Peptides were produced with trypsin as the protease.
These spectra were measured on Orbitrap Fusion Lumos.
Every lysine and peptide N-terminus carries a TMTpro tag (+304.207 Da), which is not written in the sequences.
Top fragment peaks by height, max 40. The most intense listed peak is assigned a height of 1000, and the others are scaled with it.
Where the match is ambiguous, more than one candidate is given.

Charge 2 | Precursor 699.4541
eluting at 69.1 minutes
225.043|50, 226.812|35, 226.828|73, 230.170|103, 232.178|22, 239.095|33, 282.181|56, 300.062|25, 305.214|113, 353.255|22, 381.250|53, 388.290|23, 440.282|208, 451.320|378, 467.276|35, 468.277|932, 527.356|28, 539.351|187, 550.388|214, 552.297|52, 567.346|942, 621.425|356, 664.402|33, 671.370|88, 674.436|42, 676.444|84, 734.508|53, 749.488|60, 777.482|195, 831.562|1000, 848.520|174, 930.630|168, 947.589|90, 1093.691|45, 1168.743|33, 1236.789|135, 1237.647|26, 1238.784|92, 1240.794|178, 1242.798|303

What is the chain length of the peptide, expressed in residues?
A total of 7 residues.

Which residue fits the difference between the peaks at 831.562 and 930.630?
The spacing of 99.068 matches valine (V), whose residue mass is 99.068.

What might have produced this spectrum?
YVPIAVK
Confidence: confident
Runners-up: -

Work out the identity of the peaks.
internal PIA = 282.181, tag ion = 305.214, internal VPIA = 381.250, a1 = 440.282, y1 = 451.320, b1 = 468.277, a2 = 539.351, y2 = 550.388, b2 = 567.346, y3 = 621.425, b3 = 664.402, y4 = 734.508, a4 = 749.488, b4 = 777.482, y5 = 831.562, b5 = 848.520, y6 = 930.630, b6 = 947.589